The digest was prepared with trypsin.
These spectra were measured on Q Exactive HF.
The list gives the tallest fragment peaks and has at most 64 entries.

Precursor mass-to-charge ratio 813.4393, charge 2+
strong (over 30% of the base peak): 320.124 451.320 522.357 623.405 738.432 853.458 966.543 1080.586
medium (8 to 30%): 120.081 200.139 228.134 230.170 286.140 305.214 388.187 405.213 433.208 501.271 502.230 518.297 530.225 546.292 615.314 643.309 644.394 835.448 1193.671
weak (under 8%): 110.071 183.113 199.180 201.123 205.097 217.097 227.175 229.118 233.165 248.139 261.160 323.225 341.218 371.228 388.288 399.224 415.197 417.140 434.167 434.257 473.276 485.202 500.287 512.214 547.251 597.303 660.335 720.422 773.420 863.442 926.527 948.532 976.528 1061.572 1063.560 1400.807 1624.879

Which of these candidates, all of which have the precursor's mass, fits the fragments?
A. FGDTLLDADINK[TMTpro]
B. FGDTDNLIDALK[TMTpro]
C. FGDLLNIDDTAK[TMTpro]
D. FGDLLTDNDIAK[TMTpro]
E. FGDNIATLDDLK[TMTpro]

Option C: FGDLLNIDDTAK[TMTpro]. Matched b and y ions: 3 for A, 3 for B, 14 for C, 8 for D and 5 for E.

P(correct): 99%
Annotation:
m/z 451.320: y(1)
m/z 522.357: y(2)
m/z 623.405: y(3)
m/z 738.432: y(4)
m/z 853.458: y(5)
m/z 966.543: y(6)
m/z 1080.586: y(7)
m/z 1193.671: y(8)
m/z 205.097: b(2)
m/z 320.124: b(3)
m/z 433.208: b(4)
m/z 546.292: b(5)
m/z 660.335: b(6)
m/z 773.420: b(7)
m/z 720.422: y(4)-H2O
m/z 835.448: y(5)-H2O
m/z 948.532: y(6)-H2O
m/z 1063.560: y(7)-NH3
m/z 415.197: b(4)-H2O
m/z 643.309: b(6)-NH3
m/z 405.213: a(4)
m/z 518.297: a(5)
m/z 199.180: int LL-CO
m/z 200.139: int LN-CO
m/z 201.123: int DL-CO
m/z 227.175: int LL
m/z 228.134: int LN
m/z 229.118: int DL
m/z 286.140: int GDL
m/z 341.218: int LLN
m/z 399.224: int GDLL
m/z 120.081: F immonium
m/z 305.214: intact tag